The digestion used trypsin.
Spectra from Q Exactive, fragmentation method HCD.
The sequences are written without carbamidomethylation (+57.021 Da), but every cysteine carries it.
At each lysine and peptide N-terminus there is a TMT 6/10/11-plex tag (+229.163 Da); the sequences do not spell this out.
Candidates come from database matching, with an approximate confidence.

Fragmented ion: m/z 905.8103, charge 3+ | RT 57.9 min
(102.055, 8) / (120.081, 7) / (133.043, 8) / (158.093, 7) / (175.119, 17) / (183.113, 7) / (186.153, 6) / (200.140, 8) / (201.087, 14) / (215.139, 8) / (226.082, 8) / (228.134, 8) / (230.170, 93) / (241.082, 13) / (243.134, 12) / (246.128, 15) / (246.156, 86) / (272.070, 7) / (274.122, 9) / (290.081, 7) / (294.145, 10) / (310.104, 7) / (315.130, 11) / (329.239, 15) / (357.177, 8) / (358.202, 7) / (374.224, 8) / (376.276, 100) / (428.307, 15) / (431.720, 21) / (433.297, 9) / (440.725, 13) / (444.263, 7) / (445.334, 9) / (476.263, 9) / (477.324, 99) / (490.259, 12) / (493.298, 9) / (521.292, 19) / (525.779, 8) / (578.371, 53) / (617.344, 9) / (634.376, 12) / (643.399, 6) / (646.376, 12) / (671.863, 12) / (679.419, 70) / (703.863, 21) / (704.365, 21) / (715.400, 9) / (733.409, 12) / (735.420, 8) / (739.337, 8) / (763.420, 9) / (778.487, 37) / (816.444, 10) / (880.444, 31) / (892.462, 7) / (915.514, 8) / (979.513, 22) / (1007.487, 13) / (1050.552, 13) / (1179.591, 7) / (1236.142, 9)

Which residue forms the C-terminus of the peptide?
Lysine (K).

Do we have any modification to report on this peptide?
Yes, the following: dioxidation on W3 and oxidation on M5.

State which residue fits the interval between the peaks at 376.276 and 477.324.
Observed 101.048, residue mass 101.048, matched to threonine (T).

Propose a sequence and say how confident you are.
VVW(diox)SM(ox)VAENLEECIVTTTK (highly likely)

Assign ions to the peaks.
- 376.28: y1
- 477.32: y2
- 578.37: y3
- 679.42: y4
- 778.49: y5
- 329.24: b1
- 428.31: b2
- 646.38: b3
- 733.41: b4
- 880.44: b5
- 979.51: b6
- 1050.55: b7
- 1179.59: b8
- 715.40: b4-H2O
- 816.44: b5-CH4SO
- 915.51: b6-CH4SO
- 200.14: int(NL-CO)
- 201.09: int(AE)
- 215.14: int(LE-CO)
- 228.13: int(NL)
- 243.13: int(LE)
- 246.13: int(CI-CO)
- 272.07: int(EC-H2O)
- 274.12: int(CI)
- 290.08: int(EC)
- 315.13: int(AEN)
- 357.18: int(ENL)
- 102.06: E immonium
- 133.04: C(cam) immonium
- 230.17: tag ion

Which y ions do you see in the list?
y1, y2, y3, y4 and y5.